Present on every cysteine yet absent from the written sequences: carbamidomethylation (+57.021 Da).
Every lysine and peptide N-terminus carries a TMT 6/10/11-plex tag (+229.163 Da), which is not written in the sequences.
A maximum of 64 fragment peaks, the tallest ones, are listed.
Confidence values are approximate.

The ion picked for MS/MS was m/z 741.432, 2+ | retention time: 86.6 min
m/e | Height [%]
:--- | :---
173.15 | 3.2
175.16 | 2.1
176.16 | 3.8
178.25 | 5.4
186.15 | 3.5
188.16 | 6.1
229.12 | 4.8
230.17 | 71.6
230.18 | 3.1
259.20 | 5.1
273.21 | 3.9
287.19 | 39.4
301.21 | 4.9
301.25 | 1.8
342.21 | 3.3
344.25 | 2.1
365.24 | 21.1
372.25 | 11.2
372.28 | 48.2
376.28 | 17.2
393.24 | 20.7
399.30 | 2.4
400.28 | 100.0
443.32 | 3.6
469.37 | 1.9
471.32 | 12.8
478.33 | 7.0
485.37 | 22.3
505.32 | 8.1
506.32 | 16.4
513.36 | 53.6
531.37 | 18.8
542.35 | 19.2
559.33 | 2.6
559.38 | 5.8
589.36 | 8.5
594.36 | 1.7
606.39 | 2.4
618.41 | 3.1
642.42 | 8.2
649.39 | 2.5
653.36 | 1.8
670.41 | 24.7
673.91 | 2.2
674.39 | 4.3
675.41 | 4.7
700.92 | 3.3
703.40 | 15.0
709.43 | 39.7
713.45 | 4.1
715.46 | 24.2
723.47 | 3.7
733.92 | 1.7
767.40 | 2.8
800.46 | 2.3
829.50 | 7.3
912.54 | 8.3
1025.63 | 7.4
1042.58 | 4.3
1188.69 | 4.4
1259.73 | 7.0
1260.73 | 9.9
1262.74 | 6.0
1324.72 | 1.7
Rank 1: YLM(ox)NPLEK (99%)
Modifications: oxidation on M3
Molecular formula: C62[13C]8H114N12[15N]2O18S
Monoisotopic mass: 1480.8365 Da
Bonds covered: 7 of 7
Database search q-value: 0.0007
Stretches of unproven order: none
Fragment annotation: 376.28 = y1 | 505.32 = y2 | 618.41 = y3 | 715.46 = y4 | 829.50 = y5 | 393.24 = b1 | 506.32 = b2 | 653.36 = b3 | 767.40 = b4 | 912.54 = y6-CH4SO | 1025.63 = y7-CH4SO | 589.36 = b3-CH4SO | 703.40 = b4-CH4SO | 800.46 = b5-CH4SO | 1042.58 = b7-CH4SO | 365.24 = a1 | 478.33 = a2 | 709.43 = prec-CH4SO 2+ | 230.17 = cleaved tag

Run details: Organism: Desulfitobacterium hafniense DCB-2. Conditions of this sample: strain: DCB-2; material: cells; extract: OFF-Gel peptide fraction; fraction: 07. Proteins were subjected to digestion with trypsin. The instrument in this experiment was Orbitrap Fusion Lumos; ions were fragmented by HCD.